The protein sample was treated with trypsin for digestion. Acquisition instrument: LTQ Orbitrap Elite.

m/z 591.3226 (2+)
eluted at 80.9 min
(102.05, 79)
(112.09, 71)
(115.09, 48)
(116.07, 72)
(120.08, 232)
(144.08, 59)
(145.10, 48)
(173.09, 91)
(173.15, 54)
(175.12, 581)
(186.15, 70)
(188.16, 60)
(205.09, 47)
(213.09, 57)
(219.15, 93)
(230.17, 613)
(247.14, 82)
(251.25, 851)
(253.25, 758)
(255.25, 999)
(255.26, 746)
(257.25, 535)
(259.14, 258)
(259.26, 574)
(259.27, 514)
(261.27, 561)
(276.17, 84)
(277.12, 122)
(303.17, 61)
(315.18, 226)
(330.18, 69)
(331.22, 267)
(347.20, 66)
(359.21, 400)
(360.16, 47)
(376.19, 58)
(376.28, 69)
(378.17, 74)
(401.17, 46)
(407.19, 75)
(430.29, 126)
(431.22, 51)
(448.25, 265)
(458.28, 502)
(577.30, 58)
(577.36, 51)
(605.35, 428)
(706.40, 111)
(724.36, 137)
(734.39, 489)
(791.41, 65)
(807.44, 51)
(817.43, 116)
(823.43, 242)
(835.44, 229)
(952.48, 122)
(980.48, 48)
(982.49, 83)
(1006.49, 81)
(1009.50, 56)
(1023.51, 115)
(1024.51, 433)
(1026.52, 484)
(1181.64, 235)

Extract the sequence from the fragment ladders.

The 2+ precursor ion, m/z 591.3226, has neutral mass 1180.631 Da.

For the y series, read from the C-terminus and start from water plus a proton (19.018):
y1 175.12: +156.10 = R
y2 276.17: +101.05 = T
y3 347.20: +71.03 = A
y4 448.25: +101.05 = T
y5 577.30: +129.05 = E
y6 724.36: +147.06 = F
y7 823.43: +99.07 = V
From the final y ion to the full peptide (MH+): 358.21 = E with the terminal +229.16

b series, N-terminal end first, starting from the mass of a proton (1.007):
b1 359.21: +358.20 = E with the terminal +229.16
b2 458.28: +99.07 = V
b3 605.35: +147.07 = F
b4 734.39: +129.04 = E
b5 835.44: +101.05 = T
The gap from the last b ion to the whole peptide (MH+, less water) is 328.19, which corresponds to a stretch of undetermined residues

The matched peptide reads [+229.1629]-EVFETATR and has a calculated mass of 1180.629 Da.

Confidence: very strong
Fragment annotation:
mz,ion
102.05,E immonium
112.09,R-NH3 immonium
120.08,F immonium
175.12,y1
230.17,tag ion
259.14,y2-NH3
276.17,y2
330.18,y3-NH3
331.22,a1
347.20,y3
359.21,b1
360.16,internal FET-H2O
376.19,internal VFE
378.17,internal FET
430.29,a2
431.22,y4-NH3
448.25,y4
458.28,b2
577.30,y5
577.36,a3
605.35,b3
706.40,a4
724.36,y6
734.39,b4
807.44,a5
817.43,b5-H2O
823.43,y7
835.44,b5
1181.64,parent